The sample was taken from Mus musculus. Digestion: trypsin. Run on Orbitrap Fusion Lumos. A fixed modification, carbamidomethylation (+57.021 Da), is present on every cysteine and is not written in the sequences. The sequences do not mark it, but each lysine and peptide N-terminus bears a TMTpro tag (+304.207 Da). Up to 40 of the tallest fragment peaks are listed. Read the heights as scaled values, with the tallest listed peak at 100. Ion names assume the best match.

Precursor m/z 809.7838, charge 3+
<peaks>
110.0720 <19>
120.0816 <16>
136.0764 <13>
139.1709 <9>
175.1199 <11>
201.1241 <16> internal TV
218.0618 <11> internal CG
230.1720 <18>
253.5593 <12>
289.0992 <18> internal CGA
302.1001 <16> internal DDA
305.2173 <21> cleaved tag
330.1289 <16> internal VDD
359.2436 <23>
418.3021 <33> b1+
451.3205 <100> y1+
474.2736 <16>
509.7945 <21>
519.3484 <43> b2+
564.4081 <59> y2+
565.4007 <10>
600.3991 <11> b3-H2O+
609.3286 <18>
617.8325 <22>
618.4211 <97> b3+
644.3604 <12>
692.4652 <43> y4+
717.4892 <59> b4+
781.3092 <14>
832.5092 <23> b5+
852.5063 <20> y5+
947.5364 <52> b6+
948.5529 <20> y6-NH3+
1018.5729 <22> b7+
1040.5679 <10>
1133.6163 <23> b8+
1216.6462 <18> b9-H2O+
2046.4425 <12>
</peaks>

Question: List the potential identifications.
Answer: {"ITVVDDADTVELCGALK": 0.99}

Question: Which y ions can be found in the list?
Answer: y1, y2, y4 and y5.

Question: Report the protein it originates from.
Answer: Glycerol-3-phosphate dehydrogenase 1-like protein (Gpd1l, Q3ULJ0), residues 190 to 206.